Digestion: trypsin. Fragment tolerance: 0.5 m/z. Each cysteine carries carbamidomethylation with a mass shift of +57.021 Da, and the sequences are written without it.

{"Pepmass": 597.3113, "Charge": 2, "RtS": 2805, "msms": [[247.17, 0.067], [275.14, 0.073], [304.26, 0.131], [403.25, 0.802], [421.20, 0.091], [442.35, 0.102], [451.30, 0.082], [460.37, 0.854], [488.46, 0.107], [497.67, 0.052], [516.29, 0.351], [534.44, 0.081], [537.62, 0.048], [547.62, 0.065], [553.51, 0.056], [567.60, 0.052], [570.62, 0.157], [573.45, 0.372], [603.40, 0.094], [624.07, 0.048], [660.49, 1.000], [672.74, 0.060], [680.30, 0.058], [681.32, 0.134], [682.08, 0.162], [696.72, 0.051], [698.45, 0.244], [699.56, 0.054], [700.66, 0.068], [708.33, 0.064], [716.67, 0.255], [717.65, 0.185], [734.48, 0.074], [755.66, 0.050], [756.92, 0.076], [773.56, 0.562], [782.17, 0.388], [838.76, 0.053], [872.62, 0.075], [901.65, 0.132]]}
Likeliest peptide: EYQLSIGVER (near certain)
Molecular formula: C52H84N14O18
Theoretical neutral mass: 1192.6088 Da
Share of listed intensity explained: 66%
Cleavages seen: 6 of 9
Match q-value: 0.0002
Measured neutral mass: 1192.608 Da
Peak assignments:
mz,ion
275.14,b2-H2O
304.26,y2
403.25,y3 or b3-H2O
421.20,b3
442.35,y4-H2O or y8-H2O++
451.30,y8++
460.37,y4
516.29,b4-H2O
534.44,b4
573.45,y5
603.40,b5-H2O
660.49,y6
734.48,b6
755.66,y7-H2O
773.56,y7
872.62,b8-H2O
901.65,y8